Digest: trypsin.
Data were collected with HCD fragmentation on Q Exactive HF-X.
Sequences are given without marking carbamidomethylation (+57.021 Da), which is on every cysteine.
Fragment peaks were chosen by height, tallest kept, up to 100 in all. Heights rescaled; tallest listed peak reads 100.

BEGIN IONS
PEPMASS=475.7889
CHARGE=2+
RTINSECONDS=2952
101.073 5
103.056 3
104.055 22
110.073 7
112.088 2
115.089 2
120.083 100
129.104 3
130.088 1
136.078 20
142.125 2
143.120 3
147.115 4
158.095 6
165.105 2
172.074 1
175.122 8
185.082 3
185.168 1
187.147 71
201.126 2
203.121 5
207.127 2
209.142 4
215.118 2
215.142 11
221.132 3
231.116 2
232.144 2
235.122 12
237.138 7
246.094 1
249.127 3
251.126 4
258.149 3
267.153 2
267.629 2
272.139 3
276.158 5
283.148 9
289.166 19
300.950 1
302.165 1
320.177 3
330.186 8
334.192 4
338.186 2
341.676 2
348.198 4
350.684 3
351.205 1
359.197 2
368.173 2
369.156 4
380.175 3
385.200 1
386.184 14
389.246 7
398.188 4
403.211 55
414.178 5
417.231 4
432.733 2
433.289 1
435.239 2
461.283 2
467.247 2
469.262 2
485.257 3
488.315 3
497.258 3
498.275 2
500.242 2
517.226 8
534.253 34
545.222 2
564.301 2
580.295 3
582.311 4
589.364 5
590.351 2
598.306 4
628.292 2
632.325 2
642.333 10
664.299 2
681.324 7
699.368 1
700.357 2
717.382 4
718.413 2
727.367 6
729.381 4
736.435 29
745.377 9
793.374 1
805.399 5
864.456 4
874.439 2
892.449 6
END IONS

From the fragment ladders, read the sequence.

The precursor m/z of 475.7889 at charge 2+ translates to a neutral mass of 949.563 Da.

y fragments, read from the C-terminus, starting with one water and one proton (19.018):
y1 147.115: +128.097 = K
y2 276.158: +129.043 = E
y3 389.246: +113.088 = L/I
y4 488.315: +99.069 = V
y5 589.364: +101.049 = T
y6 736.435: +147.071 = F
The last y ion falls 214.14 short of MH+, which corresponds to a gap (could be L/I + T, in either order)

Partial sequence: <gap 214.14>FTVLEK. Each L may be isoleucine.

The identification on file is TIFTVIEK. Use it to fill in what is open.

214.14: TI, 214.132 by calculation
The whole peptide comes to 949.548 Da, against 949.563 measured.

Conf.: confident
Assigned peaks: [(147.115, "y_1+"), (276.158, "y_2+"), (389.246, "y_3+"), (488.315, "y_4+"), (589.364, "y_5+"), (736.435, "y_6+"), (215.142, "b_2+"), (129.104, "y_1-H2O+"), (130.088, "y_1-NH3+"), (258.149, "y_2-H2O+"), (187.147, "a_2+"), (330.186, "internal FTV-H2O"), (348.198, "internal FTV"), (461.283, "internal IFTV"), (120.083, "immonium F")]
Another precursor seems to contribute: YPHVTFFMNGGR/3 at m/z 475.90, with y_1+ 175.122, y_2+ 232.144, y_3+ 289.166, b_3+ 398.188, y_4+ 403.211, b_4+ 497.258, y_5+ 534.253, b_5+ 598.306, y_6+ 681.324, b_6+ 745.377, b_7+ 892.449